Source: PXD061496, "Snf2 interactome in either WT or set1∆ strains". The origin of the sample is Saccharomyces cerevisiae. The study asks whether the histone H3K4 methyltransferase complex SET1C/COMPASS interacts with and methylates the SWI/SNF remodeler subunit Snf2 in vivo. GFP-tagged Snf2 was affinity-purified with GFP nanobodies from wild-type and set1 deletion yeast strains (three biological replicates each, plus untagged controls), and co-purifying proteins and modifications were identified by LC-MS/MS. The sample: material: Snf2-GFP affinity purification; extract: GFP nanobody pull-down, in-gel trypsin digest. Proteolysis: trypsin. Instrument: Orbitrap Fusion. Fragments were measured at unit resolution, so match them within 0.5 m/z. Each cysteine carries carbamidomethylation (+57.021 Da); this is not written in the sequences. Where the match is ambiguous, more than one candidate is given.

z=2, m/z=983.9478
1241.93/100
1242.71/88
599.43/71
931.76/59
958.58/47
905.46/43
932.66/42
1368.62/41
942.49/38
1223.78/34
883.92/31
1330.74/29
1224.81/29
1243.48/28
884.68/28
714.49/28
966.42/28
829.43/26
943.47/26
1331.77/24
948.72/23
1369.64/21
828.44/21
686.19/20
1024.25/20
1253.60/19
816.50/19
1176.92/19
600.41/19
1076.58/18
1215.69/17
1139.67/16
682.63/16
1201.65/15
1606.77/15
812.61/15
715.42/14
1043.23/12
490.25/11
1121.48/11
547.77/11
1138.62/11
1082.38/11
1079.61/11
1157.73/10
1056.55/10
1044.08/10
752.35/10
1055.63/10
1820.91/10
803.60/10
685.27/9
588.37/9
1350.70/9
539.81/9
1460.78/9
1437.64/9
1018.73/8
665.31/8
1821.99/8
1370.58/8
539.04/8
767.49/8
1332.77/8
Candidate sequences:
  SICFEN[Deamidated]CLNNDPEILK 85%
  SICFENCLNN[Deamidated]DPEILK 5%
  SICFENCLN[Deamidated]NDPEILK 5%
The doubt is over which residue is modified.
Chemical formula: C83H131N21O30S2
Monoisotopic mass: 1965.8812 Da
Precursor mass error: -0.1 ppm
Cleavages seen: 10 of 15
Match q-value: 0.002
Protein: SWI/SNF chromatin-remodeling complex subunit SWI1 (SWI1, P09547)
Protein positions: 1252-1267
Neutral mass: 1965.881 Da
Order not fixed by the main ion series: S1-I2, F4-E5, P12-L15
Labelled peaks (top candidate): y5 = 599.43 | b11 = 1368.62 | y8 = 942.49 | y14++ = 883.92 | y11 = 1330.74 | y6 = 714.49 | y8 isotope = 943.47 | y11 isotope = 1331.77 | b11 isotope = 1369.64 | y7 = 828.44 | b10 = 1253.60 | y5 isotope = 600.41 | y10 = 1215.69 | y13 = 1606.77 | y6 isotope = 715.42 | b4-H2O = 490.25 | b9-H2O = 1121.48 | b6 = 752.35 | y9 = 1055.63 | b15 = 1820.91 | a12 = 1437.64 | b15 isotope = 1821.99